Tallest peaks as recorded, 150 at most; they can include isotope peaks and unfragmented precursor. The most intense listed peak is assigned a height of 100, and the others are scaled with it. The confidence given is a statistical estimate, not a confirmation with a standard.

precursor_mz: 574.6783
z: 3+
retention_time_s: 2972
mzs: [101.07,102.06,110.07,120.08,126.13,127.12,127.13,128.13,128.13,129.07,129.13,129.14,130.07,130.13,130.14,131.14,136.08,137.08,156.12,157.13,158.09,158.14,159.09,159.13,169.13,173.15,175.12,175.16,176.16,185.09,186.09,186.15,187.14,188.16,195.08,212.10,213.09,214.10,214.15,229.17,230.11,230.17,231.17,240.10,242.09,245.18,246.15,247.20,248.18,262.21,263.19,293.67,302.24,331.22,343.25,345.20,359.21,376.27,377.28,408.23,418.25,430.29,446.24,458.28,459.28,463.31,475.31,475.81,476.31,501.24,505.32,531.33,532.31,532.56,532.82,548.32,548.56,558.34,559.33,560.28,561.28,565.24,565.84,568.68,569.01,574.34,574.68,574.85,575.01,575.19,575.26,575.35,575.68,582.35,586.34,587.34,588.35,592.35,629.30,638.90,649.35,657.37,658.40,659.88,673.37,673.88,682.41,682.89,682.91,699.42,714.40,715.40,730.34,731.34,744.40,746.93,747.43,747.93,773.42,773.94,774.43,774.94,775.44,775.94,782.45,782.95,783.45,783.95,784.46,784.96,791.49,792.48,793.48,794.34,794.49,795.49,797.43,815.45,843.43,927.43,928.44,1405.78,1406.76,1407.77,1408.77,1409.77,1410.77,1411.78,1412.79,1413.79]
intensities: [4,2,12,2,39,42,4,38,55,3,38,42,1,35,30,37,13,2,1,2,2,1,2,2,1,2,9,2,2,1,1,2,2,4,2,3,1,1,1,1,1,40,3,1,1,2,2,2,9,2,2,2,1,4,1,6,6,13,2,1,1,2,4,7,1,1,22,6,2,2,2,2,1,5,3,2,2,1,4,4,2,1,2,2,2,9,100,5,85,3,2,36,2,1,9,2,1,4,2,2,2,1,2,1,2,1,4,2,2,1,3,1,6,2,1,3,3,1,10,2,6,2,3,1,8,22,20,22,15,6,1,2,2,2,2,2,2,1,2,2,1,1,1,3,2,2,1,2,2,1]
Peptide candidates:
1. [+229.1629]-ESLVDK[+229.1629]SEK[+229.1629] 99%
Modified residues: a TMT 6/10/11-plex tag on the N-terminus, a TMT 6/10/11-plex tag on K6 and a TMT 6/10/11-plex tag on K9; Elemental formula: C67[13C]12H135N14[15N]3O24; Calculated monoisotopic mass: 1721.0180 Da; Precursor error: -2.8 ppm; Explained intensity: 67%; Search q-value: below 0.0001; Protein's organism: Mus musculus; Measured neutral mass: 1721.013 Da
Labelled peaks:
574.68 prec^3
575.01 prec^3 13C
128.13 tag reporter
129.14 tag reporter
127.12 tag reporter
230.17 cleaved tag
126.13 tag reporter
129.13 tag reporter
128.13 tag reporter
131.14 tag reporter
575.35 prec^3 13C2
130.13 tag reporter
130.14 tag reporter
475.31 y4^2
376.27 y1
773.42 b5
359.21 b1
475.81 y4^2 13C
446.24 b2
592.35 y3
682.41 y8^2
331.22 a1
127.13 tag reporter
559.33 b3
231.17 cleaved tag 13C
532.82 y5^2
505.32 y2
682.91 y8^2 13C
658.40 b4
476.31 y4^2 13C2
569.01 prec-18^3 13C
565.84 b6^2
575.68 prec^3 13C3
102.06 Imm-E
568.68 prec-18^3
531.33 a3
377.28 y1 13C
638.90 y7^2
673.88 b8^2
582.35 y6^2
418.25 a2

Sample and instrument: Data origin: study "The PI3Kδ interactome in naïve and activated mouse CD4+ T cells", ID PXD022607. This sample is of Mus musculus origin. The sample: material: CD4+ T cell blasts; extract: streptavidin affinity purification; mixed: p110δ-AviTag vs control pull-down, unstimulated vs TCR-stimulated. Proteolysis was carried out with trypsin. Acquired on Q Exactive Plus with HCD.